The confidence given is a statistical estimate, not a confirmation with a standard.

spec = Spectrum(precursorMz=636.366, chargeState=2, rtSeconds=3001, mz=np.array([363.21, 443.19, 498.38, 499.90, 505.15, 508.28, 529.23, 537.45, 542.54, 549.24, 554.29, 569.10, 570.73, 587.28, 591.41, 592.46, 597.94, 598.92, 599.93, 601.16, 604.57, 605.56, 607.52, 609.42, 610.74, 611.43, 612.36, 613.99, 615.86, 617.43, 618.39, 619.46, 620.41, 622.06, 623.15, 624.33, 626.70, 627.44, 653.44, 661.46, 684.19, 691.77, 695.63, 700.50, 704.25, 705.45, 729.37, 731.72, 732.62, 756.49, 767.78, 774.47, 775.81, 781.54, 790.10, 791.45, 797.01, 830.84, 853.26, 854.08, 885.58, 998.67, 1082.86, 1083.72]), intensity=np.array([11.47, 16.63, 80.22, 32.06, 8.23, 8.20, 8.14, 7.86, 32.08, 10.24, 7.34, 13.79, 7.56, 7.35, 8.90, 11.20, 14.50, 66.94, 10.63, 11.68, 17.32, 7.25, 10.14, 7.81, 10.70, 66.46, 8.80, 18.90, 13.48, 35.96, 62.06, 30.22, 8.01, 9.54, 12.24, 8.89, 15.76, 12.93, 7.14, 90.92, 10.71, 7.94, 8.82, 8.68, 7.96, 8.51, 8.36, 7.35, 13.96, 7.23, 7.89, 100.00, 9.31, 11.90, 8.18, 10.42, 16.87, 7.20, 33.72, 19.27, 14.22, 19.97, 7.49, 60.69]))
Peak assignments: 498.38 is y5; 661.46 is y6; 611.43 is b6; 1083.72 is b10; 774.47 is y7 or b7; 627.44 is parent-H2O++; 612.36 is b6 iso1
Ranking:
#1 VVPSDLYPLVLG - 55%
#2 another sequence or form - 45%
Observed mass: 1270.717 Da

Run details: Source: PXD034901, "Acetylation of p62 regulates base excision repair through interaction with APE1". This one is from Homo sapiens. Cells expressing Flag-p62-K264Q lysed in NP40 buffer; Flag-M2 bead affinity purification; interacting proteins identified by LC-MS/MS on an LTQ Orbitrap Elite. The peptides result from digestion with trypsin. MS2 spectra: CID, acquired on LTQ Orbitrap Elite. Fragment masses are of low resolution, good to about 0.5 m/z.